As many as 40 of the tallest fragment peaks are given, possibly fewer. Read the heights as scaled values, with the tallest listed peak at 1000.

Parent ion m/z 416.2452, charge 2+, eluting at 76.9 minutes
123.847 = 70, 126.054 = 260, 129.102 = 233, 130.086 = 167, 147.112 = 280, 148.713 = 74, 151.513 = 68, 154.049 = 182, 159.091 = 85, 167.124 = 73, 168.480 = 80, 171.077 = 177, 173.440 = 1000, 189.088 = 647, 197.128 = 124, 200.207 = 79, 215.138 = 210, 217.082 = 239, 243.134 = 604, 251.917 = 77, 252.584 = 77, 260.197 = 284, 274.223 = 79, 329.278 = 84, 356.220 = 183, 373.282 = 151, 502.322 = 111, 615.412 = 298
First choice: SELEILK (98%)
Modified residues: none
Elemental formula: C37H66N8O13
Calculated mass: 830.4749 Da
Share of listed intensity explained: 43%
Cleavages seen: 5 of 6
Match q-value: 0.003
Species: Mus musculus
Residues the ladder does not order: S1-E2
Ion assignments:
123.847 = 70 = ?, 126.054 = 260 = ?, 129.102 = 233 = y1-H2O, 130.086 = 167 = y1-NH3, 147.112 = 280 = y1, 148.713 = 74 = ?, 151.513 = 68 = ?, 154.049 = 182 = ?, 159.091 = 85 = ?, 167.124 = 73 = ?, 168.480 = 80 = ?, 171.077 = 177 = ?, 173.440 = 1000 = ?, 189.088 = 647 = a2, 197.128 = 124 = ?, 200.207 = 79 = ?, 215.138 = 210 = ?, 217.082 = 239 = b2, 243.134 = 604 = ?, 251.917 = 77 = ?, 252.584 = 77 = ?, 260.197 = 284 = y2, 274.223 = 79 = ?, 329.278 = 84 = ?, 356.220 = 183 = internal LEI, 373.282 = 151 = y3, 502.322 = 111 = y4, 615.412 = 298 = y5

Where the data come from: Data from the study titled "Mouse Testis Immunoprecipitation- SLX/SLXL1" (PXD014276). Source species: Mus musculus. Conditions of this sample: material: testis lysate; treatment: SLX/SLXL1 antibody immunoprecipitation. The proteins underwent trypsin digestion. These are HCD spectra.